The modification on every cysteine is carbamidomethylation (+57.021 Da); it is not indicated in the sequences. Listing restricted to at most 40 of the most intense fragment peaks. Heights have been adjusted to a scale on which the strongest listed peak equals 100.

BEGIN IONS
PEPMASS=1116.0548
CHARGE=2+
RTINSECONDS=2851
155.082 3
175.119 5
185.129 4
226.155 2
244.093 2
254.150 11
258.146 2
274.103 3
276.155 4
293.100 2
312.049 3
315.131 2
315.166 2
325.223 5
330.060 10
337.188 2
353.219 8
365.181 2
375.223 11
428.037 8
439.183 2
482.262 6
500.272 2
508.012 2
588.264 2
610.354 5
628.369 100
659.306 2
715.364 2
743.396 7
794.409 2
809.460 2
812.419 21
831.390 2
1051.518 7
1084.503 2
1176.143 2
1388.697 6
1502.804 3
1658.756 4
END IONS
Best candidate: IAAGDTSNLGDTSTLADPGVVEK
Chance of being right: 90%
PTMs: none
Precursor error: -0.6 ppm
Explained intensity: 65%
Cleavages seen: 6 of 22
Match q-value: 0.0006
Order taken from the database: I1-A2, A3-L9, G10-A16, P18-V20, E22-K23
Fragment matches:
mz,ion
155.08,int(PG)
185.13,b2
244.09,int(AGD)
254.15,int(PGV)
258.15,y2-H2O
274.10,int(GDT)
276.16,y2
315.13,int(AAGD)
315.17,int(SNL)
353.22,int(PGVV)
375.22,y3
482.26,int(PGVVE)
610.35,y6-H2O
628.37,y6
743.40,y7
1388.70,y14

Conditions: Proteins were proteolysed with trypsin.